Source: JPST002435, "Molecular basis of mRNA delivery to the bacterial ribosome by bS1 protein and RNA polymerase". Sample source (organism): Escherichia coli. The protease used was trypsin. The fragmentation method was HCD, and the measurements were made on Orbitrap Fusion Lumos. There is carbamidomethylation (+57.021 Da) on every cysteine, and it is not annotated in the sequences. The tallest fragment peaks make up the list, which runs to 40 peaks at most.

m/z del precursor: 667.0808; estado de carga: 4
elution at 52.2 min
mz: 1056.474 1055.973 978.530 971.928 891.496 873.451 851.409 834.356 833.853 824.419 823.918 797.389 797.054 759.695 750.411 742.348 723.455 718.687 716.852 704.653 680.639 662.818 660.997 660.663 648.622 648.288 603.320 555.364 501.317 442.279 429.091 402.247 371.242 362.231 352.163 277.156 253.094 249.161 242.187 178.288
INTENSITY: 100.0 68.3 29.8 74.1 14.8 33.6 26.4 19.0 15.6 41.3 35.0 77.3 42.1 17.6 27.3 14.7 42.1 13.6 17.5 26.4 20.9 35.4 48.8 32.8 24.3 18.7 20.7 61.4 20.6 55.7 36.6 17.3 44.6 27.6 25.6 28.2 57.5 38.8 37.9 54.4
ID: IYIQNVDHCN[Deamidated]THSPFDPAIAPVR (0.35) / IYIQN[Deamidated]VDHCNTHSPFDPAIAPVR (0.35) / IYIQ[Deamidated]NVDHCNTHSPFDPAIAPVR (0.10)
The peaks do not settle the modification site.
Fragment ions for the first candidate:
249.161  a2
253.094  int(DH)
277.156  b2
352.163  int(VDH)
362.231  y7^2+
371.242  y3
442.279  y4
555.364  y5
648.288  b16^3+
648.622  b16^3+ 13C
662.818  prec-NH3^4+
680.639  b17^3+
723.455  y7
797.054  y21^3+
797.389  y21^3+ 13C
851.409  y22^3+
971.928  b16^2+
1055.973  b18^2+
1056.474  b18^2+ 13C